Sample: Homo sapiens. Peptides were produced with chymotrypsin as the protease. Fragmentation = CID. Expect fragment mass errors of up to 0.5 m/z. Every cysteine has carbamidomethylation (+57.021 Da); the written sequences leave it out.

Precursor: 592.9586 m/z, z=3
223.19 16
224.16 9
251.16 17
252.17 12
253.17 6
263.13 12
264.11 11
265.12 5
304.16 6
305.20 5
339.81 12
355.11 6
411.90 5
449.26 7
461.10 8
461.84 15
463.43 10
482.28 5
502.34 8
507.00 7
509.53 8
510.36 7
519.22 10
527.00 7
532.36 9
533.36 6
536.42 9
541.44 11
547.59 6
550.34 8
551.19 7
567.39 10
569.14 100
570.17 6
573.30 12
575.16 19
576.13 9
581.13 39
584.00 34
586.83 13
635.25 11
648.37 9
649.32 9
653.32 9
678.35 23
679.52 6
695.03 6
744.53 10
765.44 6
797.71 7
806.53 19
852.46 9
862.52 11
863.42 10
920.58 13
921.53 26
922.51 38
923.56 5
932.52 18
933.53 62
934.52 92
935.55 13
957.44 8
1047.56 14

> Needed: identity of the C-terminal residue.
Phenylalanine, written F.

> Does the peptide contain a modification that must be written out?
Nope.

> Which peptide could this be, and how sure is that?
  CEVTHQGLSSPVTKSF 99%

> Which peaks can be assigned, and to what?
* 482.28 = y4
* 581.13 = y5
* 678.35 = y6
* 339.81 = y6 2+
* 765.44 = y7
* 852.46 = y8
* 695.03 = y13 2+
* 744.53 = y14 2+
* 463.43 = b8 2+
* 507.00 = b9 2+
* 550.34 = b10 2+
* 648.37 = b12 2+
* 806.53 = b15 2+
* 541.44 = b10-H2O 2+
* 679.52 = y6 M+1

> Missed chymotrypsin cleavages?
No cut occurred after L8, so the count is 1.

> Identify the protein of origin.
Immunoglobulin kappa constant (IGKC, P01834), residues 87 to 102 (shared; other genes: 1).

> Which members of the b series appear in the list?
b8, b9, b10, b12 and b15.

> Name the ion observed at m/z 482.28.
The identity of the m/z 482.28 peak is y4: the last 4 residues (TKSF), charge 1+.